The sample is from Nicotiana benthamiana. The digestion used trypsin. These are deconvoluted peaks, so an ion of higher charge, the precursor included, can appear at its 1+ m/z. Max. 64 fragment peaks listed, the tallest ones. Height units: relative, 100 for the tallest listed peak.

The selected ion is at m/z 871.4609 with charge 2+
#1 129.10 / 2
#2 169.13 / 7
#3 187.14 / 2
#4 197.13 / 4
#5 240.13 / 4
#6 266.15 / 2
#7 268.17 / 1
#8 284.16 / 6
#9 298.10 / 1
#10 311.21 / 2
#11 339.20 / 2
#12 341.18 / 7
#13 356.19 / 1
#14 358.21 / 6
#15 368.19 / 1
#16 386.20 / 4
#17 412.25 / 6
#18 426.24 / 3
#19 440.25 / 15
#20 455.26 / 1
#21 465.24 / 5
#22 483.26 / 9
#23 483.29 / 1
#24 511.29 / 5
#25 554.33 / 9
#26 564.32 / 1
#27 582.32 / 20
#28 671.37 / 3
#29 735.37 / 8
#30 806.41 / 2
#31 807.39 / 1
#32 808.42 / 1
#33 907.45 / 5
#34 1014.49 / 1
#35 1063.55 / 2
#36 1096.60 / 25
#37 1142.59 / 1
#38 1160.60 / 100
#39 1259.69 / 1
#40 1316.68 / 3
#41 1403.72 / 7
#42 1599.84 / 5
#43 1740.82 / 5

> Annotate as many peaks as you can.
735.37 = y7, 806.41 = y8, 907.45 = y9, 1063.55 = y11, 1160.60 = y12, 1316.68 = y14, 1403.72 = y15, 1599.84 = y17, 240.13 = b3, 339.20 = b4, 426.24 = b5, 483.26 = b6, 582.32 = b7, 129.10 = y1-18, 671.37 = y7-64, 1096.60 = y12-64, 1142.59 = y12-18, 465.24 = b6-18, 564.32 = b7-18, 311.21 = a4, 455.26 = a6, 554.33 = a7, 169.13 = int. PV-28, 197.13 = int. PV, 266.15 = int. PVS-18, 268.17 = int. APV, 284.16 = int. PVS, 341.18 = int. PVSG, 440.25 = int. PVSGV

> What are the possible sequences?
* AAPVSGVPGVTAPM[Oxidation]SSVAK 99%

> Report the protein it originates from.
Mediator of RNA polymerase II transcription subunit 14 (LOC104217552, A0A1U7VDK4, Nicotiana sylvestris), residues 1212 to 1230; it is shared, with other genes numbering 2.